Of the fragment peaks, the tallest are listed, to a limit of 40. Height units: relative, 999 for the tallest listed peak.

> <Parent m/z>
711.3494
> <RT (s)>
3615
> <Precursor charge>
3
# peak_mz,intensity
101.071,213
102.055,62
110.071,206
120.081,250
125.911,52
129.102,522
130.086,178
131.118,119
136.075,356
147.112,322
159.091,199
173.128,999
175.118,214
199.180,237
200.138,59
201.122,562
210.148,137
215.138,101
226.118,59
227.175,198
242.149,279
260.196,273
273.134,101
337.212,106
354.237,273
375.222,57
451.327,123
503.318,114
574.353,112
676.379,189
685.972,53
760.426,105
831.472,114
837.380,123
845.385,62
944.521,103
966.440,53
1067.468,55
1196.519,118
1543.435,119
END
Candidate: AKNQGAHDPDYENITLAFK - uncertain, 50%
Precursor neutral mass: 2131.026 Da
Identified fragments:
101.071: imm(Q)
102.055: imm(E)
110.071: imm(H)
120.081: imm(F)
129.102: y1-H2O
130.086: y1-NH3
136.075: imm(Y)
147.112: y1
200.138: b2
837.380: y15-NH3^2+

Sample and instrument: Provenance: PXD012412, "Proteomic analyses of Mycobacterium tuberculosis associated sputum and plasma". Organisms in this study: Mycobacterium tuberculosis and Homo sapiens. Recorded for this sample: extract: FASP tryptic digest. The protease used was trypsin. Spectra were acquired by HCD fragmentation; the instrument was Q Exactive.